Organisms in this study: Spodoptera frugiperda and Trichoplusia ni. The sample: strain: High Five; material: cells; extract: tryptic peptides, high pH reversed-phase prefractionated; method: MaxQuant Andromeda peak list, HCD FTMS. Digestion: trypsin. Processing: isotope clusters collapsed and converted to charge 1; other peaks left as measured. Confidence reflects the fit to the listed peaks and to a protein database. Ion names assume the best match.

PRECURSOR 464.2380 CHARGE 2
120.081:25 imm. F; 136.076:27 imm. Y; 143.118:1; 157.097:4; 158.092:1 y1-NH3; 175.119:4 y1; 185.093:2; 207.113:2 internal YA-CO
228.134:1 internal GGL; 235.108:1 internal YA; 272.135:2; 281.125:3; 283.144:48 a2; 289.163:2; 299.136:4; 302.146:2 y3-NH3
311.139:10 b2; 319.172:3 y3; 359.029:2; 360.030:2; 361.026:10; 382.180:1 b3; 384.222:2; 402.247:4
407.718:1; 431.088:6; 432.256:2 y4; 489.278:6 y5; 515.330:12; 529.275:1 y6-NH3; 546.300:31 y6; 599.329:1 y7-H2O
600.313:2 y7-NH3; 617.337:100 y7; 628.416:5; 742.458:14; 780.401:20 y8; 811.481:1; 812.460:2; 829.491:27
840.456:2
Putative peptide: FYAGGLGSR
Assignment confidence: 0.99
Elemental formula: C42H62N12O12 | Calculated mass: 926.4610 Da | Mass error: +0.5 ppm | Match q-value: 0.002 | Precursor neutral mass: 926.461 Da